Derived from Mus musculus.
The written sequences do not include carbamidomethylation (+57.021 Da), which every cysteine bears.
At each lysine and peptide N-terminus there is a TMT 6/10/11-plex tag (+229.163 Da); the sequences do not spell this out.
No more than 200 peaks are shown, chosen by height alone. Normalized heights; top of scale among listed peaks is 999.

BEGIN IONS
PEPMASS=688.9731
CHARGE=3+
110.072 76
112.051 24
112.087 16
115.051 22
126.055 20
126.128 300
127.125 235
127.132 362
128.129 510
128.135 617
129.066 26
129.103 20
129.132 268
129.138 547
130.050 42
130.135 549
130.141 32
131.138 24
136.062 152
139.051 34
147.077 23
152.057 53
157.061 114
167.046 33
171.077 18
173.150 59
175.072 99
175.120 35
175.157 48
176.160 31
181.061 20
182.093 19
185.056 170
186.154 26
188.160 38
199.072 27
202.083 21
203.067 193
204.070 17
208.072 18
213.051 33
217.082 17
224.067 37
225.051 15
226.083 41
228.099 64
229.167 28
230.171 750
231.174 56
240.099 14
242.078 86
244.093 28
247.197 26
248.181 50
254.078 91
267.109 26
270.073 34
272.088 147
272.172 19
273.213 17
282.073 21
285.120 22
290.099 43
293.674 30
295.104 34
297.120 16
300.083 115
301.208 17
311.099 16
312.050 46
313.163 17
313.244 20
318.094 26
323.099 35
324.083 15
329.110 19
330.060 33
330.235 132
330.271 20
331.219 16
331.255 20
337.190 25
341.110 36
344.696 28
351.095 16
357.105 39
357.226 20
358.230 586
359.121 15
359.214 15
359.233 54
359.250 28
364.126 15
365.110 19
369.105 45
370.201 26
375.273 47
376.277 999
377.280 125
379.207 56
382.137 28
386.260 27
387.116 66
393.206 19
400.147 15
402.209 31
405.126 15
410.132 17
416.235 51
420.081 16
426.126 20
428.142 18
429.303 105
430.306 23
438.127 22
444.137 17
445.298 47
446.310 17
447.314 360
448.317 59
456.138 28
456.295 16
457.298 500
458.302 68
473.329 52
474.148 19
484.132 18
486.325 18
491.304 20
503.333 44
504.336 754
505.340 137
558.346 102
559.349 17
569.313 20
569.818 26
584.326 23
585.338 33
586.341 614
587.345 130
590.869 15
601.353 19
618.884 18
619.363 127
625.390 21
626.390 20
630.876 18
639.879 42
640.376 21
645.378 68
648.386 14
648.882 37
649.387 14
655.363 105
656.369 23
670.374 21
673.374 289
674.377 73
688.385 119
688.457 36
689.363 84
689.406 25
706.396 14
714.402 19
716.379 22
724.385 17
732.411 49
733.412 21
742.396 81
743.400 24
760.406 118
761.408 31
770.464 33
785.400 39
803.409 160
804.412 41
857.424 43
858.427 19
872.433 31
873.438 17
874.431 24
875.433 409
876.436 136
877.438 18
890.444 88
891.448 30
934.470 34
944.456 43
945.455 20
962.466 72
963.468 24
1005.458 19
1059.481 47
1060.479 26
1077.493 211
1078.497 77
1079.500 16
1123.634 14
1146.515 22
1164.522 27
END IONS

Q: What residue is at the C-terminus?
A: K, lysine.

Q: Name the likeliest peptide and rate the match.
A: QVESSDSDSDS[Phospho]DGAK (prob. 0.98)

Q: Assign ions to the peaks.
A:
reporter 126.128
reporter 127.125
reporter 127.132
reporter 128.129
reporter 128.135
internal GA 129.066
reporter 129.132
reporter 129.138
reporter 130.135
reporter 130.141
reporter 131.138
internal SS-CO 147.077
internal SS-H2O 157.061
internal SS 175.072
internal SD-H2O 185.056
internal ES-H2O 199.072
internal SD 203.067
internal SD M+1 204.070
internal ES 217.082
whole tag 230.171
whole tag M+1 231.174
internal DGA 244.093
internal SSD-H2O 272.088
internal SSD 290.099
internal DSD-H2O 300.083
internal DSD 318.094
a_1 330.235
y_5-H3PO4++ 344.696
b_1 358.230
b_1 M+1 359.233
y_1-NH3 359.250
y_1 376.277
y_1 M+1 377.280
y_6-H3PO4++ 402.209
internal SDSD 405.126
a_2 429.303
a_2 M+1 430.306
y_2 447.314
y_2 M+1 448.317
b_2 457.298
b_2 M+1 458.302
y_3-H2O 486.325
y_3 504.336
y_3 M+1 505.340
a_3 558.346
a_3 M+1 559.349
b_3-NH3 569.313
b_3 586.341
b_3 M+1 587.345
y_4-H2O 601.353
y_4 619.363
a_4 645.378
b_4-H2O 655.363
b_4-H2O M+1 656.369
b_4 673.374
b_4 M+1 674.377
a_5 732.411
a_5 M+1 733.412
b_5-H2O 742.396
b_5-H2O M+1 743.400
b_5 760.406
b_5 M+1 761.408
y_6-H3PO4 803.409
y_6-H3PO4 M+1 804.412
b_6-H2O 857.424
b_6-H2O M+1 858.427
b_6 875.433
b_6 M+1 876.436
b_6 M+2 877.438
y_7-H3PO4 890.444
y_7-H3PO4 M+1 891.448
a_7 934.470
b_7-H2O 944.456
b_7-H2O M+1 945.455
b_7 962.466
b_7 M+1 963.468
b_8-H2O 1059.481
b_8-H2O M+1 1060.479
b_8 1077.493
b_8 M+1 1078.497
b_8 M+2 1079.500
b_9-H2O 1146.515
b_9 1164.522

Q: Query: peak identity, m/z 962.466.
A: m/z 962.466 is labelled b_7, which refers to the first 7 residues (QVESSDS), charge 1+.